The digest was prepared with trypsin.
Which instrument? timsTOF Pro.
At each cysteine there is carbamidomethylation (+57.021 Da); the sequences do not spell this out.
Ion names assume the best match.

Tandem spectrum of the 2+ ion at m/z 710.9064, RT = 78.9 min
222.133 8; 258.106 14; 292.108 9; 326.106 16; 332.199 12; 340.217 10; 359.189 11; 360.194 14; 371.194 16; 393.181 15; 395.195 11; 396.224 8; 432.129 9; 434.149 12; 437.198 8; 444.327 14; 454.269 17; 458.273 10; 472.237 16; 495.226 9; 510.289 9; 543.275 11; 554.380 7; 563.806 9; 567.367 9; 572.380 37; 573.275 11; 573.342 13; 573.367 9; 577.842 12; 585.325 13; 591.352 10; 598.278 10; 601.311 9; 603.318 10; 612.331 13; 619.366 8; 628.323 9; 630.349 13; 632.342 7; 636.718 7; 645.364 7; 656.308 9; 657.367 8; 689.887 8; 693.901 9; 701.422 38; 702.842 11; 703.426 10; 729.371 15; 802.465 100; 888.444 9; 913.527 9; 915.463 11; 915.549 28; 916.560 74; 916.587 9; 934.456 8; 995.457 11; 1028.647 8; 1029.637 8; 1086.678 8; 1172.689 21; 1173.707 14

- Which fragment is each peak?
  371.194 is int EQL, 393.181 is b4, 444.327 is y4, 458.273 is y8 2+, 572.380 is y5, 577.842 is y11-H2O 2+, 701.422 is y6, 802.465 is y7, 915.549 is y8, 1028.647 is y9, 1172.689 is y11

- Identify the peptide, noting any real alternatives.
  FTSGILTEQLALK (0.99)